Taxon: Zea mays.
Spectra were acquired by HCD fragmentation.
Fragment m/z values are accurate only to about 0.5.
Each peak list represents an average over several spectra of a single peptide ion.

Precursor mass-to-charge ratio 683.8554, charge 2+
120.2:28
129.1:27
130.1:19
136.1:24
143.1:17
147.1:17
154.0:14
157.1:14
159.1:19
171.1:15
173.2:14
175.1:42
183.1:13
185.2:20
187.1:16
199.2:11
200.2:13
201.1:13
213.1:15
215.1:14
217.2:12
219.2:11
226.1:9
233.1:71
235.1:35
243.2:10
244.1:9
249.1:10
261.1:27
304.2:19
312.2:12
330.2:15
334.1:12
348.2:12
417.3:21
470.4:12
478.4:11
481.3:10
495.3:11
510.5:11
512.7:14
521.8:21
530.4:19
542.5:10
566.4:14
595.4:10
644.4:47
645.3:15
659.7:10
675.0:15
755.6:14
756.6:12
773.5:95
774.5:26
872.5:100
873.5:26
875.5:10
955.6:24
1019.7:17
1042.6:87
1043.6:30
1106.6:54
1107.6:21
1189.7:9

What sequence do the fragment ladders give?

The neutral mass is 1365.696 Da for the 2+ precursor at m/z 683.8554.

Start at 19.018 (water plus a proton) and follow the y series from the C-terminus:
y1 175.1: +156.1 = R
y2 304.2: +129.1 = E
y3 417.3: +113.1 = L/I
y4 530.4: +113.1 = L/I
y5 644.4: +114.0 = N
y6 773.5: +129.1 = E
y7 872.5: +99.0 = V
y8 1019.7: +147.2 = perhaps F, or M(+15.99)
y9 1106.6: +86.9 = S
Taking the last y ion from MH+ leaves 260.1 = possibly E + M, or F + L/I, or L/I + M(+15.99), or P + Y (order not shown)

We read the b series from the N-terminus, starting from a proton (1.007):
b2 261.1: +260.1 = possibly E + M, or F + L/I, or L/I + M(+15.99), or P + Y (order not shown)
b3 348.2: +87.1 = S
b4 495.3: +147.1 = perhaps F, or M(+15.99)

Sequence with mass gaps: (260.1 Da)S(147.1 Da)VENLLER. L = Leu or Ile.

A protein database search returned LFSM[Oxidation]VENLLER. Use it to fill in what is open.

260.1: LF, 260.152 by calculation
147.1: M[Oxidation], 147.035 by calculation
Peptide mass: 1365.696 Da (calculated).

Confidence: high
Matched peaks:
175.1: y1 +R
304.2: y2 +E
417.3: y3 +L
530.4: y4 +L
644.4: y5 +N
773.5: y6 +E
872.5: y7 +V
1019.7: y8 +M[Oxidation]
510.5: y8++
1106.6: y9 +S
261.1: b2 +LF
348.2: b3 +S
495.3: b4 +M[Oxidation]
157.1: y1-H2O
243.2: b2-H2O
330.2: b3-H2O
233.1: a2
675.0: precursor-H2O++
120.2: immonium F
645.3: y5 iso1
774.5: y6 iso1
873.5: y7 iso1
1107.6: y9 iso1